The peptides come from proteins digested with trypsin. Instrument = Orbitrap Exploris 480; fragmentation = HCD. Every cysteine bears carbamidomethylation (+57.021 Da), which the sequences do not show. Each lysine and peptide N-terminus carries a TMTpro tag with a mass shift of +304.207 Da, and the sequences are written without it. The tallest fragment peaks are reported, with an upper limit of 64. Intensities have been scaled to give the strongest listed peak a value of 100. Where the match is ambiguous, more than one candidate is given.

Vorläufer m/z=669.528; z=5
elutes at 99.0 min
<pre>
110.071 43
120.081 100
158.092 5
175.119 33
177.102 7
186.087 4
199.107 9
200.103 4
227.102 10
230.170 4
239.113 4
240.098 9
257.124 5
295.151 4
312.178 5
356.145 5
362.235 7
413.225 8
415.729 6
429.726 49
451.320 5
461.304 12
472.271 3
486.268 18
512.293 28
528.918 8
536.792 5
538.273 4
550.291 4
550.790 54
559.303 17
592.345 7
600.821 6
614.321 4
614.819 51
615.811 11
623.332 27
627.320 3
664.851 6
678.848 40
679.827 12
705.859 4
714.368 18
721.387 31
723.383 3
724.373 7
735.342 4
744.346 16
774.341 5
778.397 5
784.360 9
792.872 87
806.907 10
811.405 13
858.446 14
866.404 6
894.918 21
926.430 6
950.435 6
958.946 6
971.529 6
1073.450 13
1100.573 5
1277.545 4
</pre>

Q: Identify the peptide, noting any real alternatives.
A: GVMEHLEQQAQGFPEEFRDSPDVTHR (prob. 99%)

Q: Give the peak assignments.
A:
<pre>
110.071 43 immonium H
120.081 100 immonium F
158.092 5 y1-NH3+
175.119 33 y1+
177.102 7 unknown
186.087 4 internal QG
199.107 9 internal PE-CO
200.103 4 internal QA
227.102 10 internal PE
230.170 4 unknown
239.113 4 internal TH
240.098 9 unknown
257.124 5 internal QQ
295.151 4 y2-NH3+
312.178 5 y2+
356.145 5 internal PEE
362.235 7 b1+
413.225 8 y3+
415.729 6 unknown
429.726 49 b5++
451.320 5 unknown
461.304 12 b2+
472.271 3 unknown
486.268 18 b6++
512.293 28 y4+
528.918 8 y13+++
536.792 5 unknown
538.273 4 unknown
550.291 4 unknown
550.790 54 b7++
559.303 17 unknown
592.345 7 b3+
600.821 6 unknown
614.321 4 unknown
614.819 51 b8++
615.811 11 unknown
623.332 27 unknown
627.320 3 y5+
664.851 6 unknown
678.848 40 b9++
679.827 12 y11++
705.859 4 b10-NH3++
714.368 18 b10++
721.387 31 b4+
723.383 3 unknown
724.373 7 y6+
735.342 4 y12-H2O++
744.346 16 y12++
774.341 5 internal PEEFRD
778.397 5 b11++
784.360 9 y13-NH3++
792.872 87 y13++
806.907 10 b12++
811.405 13 y7+
858.446 14 b5+
866.404 6 y14++
894.918 21 y15++
926.430 6 y8+
950.435 6 y16-NH3++
958.946 6 y16++
971.529 6 b6+
1073.450 13 unknown
1100.573 5 b7+
1277.545 4 unknown
</pre>

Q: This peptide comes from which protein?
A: Spectrin beta chain, erythrocytic (SPTB, P11277), residues 797 to 822.

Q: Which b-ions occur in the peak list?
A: b1, b2, b3, b4, b5, b6, b7, b8, b9, b10, b11 and b12.

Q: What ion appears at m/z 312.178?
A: Identity of m/z 312.178: y2+ - the last 2 residues (HR), charge 1+.